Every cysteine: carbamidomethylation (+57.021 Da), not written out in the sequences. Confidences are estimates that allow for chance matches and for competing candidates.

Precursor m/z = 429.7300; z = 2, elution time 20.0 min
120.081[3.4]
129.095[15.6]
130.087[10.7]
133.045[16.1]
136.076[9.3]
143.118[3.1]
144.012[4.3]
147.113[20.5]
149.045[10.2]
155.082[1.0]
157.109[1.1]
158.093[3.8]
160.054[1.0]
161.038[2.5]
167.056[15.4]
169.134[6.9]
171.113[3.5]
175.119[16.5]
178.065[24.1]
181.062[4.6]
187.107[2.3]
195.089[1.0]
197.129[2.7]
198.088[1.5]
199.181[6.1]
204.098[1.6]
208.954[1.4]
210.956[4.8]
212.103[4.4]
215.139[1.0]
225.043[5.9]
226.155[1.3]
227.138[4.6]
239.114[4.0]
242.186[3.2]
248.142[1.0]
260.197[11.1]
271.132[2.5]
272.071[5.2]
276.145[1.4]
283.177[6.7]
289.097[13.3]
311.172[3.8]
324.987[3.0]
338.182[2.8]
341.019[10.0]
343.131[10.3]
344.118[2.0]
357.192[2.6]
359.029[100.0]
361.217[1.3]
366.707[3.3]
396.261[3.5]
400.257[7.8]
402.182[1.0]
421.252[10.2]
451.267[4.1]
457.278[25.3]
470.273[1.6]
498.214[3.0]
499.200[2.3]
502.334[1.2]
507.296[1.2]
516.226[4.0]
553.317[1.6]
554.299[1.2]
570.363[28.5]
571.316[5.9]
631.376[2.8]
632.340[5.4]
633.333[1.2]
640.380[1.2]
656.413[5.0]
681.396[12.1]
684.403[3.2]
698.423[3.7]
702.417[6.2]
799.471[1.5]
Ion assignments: 147.113 [y1 +K], 400.257 [y4 +GPV], 457.278 [y5 +G], 570.363 [y6 +L], 698.423 [y7 +Q], 289.097 [b2 +CQ], 402.182 [b3 +L], 516.226 [b5 +GG], 130.087 [y1-17], 681.396 [y7-17], 272.071 [b2-17], 498.214 [b5-18], 499.200 [b5-17], 133.045 [a1], 212.103 [GGP internal], 311.172 [GGPV internal]
Putative peptide: CQLGGPVK
P(correct): 99%
Formula: C36H63N11O11S; Matched intensity: 30%; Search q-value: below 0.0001; Species: Brucella abortus; Order not shown by the fragments: P6-V7

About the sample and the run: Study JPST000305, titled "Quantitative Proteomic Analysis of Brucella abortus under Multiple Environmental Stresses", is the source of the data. This sample is of Brucella abortus origin. Sample details: strain: 104-M; material: cells. Digested with trypsin. For these measurements the instrument was Q Exactive.